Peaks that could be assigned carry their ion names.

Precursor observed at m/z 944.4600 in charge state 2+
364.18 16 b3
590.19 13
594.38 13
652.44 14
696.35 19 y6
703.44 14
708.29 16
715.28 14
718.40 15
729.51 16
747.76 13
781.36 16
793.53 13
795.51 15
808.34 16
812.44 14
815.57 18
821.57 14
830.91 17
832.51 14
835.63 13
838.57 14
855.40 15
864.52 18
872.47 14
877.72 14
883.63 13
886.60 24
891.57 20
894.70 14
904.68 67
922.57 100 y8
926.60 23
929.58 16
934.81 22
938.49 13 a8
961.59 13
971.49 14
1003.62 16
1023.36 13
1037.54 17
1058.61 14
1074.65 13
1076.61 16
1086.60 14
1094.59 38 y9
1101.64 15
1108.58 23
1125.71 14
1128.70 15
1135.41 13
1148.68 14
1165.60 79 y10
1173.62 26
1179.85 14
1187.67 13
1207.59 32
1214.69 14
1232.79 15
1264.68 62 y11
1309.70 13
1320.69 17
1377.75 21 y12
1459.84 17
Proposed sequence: TFDFLVAD(cam)PETGYTVR
Estimated confidence: less likely
Observed mass: 1886.905 Da

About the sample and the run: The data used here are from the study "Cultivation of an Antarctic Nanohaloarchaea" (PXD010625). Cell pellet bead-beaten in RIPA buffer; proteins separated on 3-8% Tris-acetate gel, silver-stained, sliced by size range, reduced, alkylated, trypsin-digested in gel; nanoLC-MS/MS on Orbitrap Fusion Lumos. Experimental condition: run type: fraction series; organism: Candidatus Nanohaloarchaeum antarcticus with Halorubrum lacusprofundi (enrichment co-culture); material: cells (whole cell protein extract); extract: SDS-PAGE gel slice, in-gel trypsin digest; fraction: gel slice 95-175 kDa. The protein sample was treated with trypsin for digestion. The mass spectrometer used for acquisition was Orbitrap Fusion Lumos. Fragment m/z values are accurate only to about 0.5.